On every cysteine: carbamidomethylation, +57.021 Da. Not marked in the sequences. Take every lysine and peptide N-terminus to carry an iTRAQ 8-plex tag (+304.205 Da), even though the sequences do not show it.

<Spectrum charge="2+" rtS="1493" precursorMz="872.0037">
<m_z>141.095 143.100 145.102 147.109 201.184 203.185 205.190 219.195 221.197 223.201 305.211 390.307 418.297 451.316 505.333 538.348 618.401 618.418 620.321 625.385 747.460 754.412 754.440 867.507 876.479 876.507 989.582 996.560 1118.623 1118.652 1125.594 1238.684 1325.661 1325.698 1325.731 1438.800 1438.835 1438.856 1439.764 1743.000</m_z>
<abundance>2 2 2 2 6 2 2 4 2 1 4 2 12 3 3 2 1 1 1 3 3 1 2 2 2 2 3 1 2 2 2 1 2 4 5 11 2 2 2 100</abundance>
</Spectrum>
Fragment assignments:
451.316: y1 +K
538.348: y2 +S
625.385: y3 +S
754.412: y4 +E
867.507: y5 +I
996.560: y6 +E
1125.594: y7 +E
1238.684: y8 +L
1325.698: y9 +S
418.297: b1 +I
505.333: b2 +S
618.418: b3 +L
747.460: b4 +E
876.507: b5 +E
989.582: b6 +I
1118.623: b7 +E
390.307: a1
1743.000: precursor
305.211: whole tag
Putative peptide: ISLEEIESSK
Assignment confidence: 0.99
Modifications: only the fixed ones; Precursor error: +0.3 ppm; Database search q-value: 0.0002; Protein's organism: Arachis hypogaea; Observed mass: 1741.993 Da; Order not shown by the fragments: none

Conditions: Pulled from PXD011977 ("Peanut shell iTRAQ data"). The origin of the sample is Arachis hypogaea. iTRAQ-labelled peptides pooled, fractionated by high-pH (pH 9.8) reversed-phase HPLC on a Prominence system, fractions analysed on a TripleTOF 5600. Conditions of this sample: run type: fraction series; material: shell; extract: high-pH reversed-phase peptide fraction; itraq channels: mixed treatment conditions. Proteolysis was carried out with trypsin. Data were collected on TripleTOF 5600.